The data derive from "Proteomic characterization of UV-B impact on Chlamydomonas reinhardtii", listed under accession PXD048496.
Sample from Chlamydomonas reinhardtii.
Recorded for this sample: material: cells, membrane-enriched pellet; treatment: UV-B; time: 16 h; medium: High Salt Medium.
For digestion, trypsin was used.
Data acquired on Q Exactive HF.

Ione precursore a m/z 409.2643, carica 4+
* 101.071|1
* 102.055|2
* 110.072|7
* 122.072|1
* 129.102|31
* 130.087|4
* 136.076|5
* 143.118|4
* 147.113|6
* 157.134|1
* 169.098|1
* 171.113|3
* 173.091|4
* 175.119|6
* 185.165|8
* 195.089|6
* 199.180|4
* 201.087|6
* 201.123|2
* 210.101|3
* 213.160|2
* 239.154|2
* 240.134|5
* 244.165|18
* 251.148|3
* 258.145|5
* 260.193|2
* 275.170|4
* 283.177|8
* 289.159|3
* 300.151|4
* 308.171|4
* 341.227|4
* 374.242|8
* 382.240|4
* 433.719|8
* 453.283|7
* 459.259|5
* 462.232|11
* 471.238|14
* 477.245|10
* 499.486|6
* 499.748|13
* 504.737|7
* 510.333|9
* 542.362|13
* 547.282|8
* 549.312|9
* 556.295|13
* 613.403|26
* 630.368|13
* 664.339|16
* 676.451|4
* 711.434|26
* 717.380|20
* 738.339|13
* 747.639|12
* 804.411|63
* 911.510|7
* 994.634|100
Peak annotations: y10 (994.634), y1-H2O (129.102), y6 (613.403), y2 (244.165), y5 (542.362), a2 (185.165), internal KPG (283.177), internal PGKVA (453.283), y1 (147.113), y1-NH3 (130.087), b2 (213.160), immonium E (102.055)
Candidate peptides:
1) IVAEVKPGKVAGLKPK	highly likely, 90%
Mods: none
Error: -0.6 ppm
Bonds covered: 6 of 15
Neutral mass: 1633.028 Da
Order taken from the database: I1-V2, A3-K6, P7-V10, G12-K14